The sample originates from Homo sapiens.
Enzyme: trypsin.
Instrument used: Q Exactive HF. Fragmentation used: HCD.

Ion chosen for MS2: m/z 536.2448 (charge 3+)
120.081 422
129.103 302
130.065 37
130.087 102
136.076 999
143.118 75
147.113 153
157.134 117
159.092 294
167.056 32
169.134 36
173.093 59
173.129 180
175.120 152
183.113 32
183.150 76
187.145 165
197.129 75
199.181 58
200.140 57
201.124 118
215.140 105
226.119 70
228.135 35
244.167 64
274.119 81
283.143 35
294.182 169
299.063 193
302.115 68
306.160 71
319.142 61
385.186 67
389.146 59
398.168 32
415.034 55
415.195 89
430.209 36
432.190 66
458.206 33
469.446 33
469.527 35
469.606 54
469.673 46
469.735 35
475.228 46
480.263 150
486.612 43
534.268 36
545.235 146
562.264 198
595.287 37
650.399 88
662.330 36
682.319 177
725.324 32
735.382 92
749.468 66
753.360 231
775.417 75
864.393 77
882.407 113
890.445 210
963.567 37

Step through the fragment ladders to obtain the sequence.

Precursor neutral mass is 1605.713 Da (m/z 536.2448, charge state 3+).

y ions in order from the C-terminus, measured from water plus a proton (19.018):
y1 147.113: +128.095 = K
y2 294.182: +147.069 = F
y3 480.263: +186.081 = W
y4 595.287: +115.024 = D
y5 682.319: +87.032 = S
y6 753.360: +71.041 = A
y7 882.407: +129.047 = E
Whole peptide (MH+) minus the last y ion: 724.31 = an unresolved gap

b ions, from the N-terminus, starting at a proton (1.007):
b ion 415.195: +414.188 = an unresolved gap
b ion 562.264: +147.069 = F
b ion 725.324: +163.060 = Y

Together the steps give [414.188]FYEASDWFK, with each open stretch written as its mass.

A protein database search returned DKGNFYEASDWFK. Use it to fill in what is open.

DKGN weighs 414.186, for the gap of 414.188.
Total: 1605.710 Da calculated, 1605.713 Da from the precursor.

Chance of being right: 0.99
Fragment annotation: immonium F = 120.08, y1-H2O = 129.10, y1-NH3 = 130.09, immonium Y = 136.08, y1 = 147.11, immonium W = 159.09, b2-H2O = 226.12, int DW-CO = 274.12, b3-H2O = 283.14, y2 = 294.18, int DW = 302.12, int GNF = 319.14, int SDW = 389.15, b4-NH3 = 398.17, b4 = 415.20, y3 = 480.26, a5 = 534.27, b5-NH3 = 545.24, b5 = 562.26, y4 = 595.29, y5 = 682.32, b6 = 725.32, y6 = 753.36, y7-H2O = 864.39, y7 = 882.41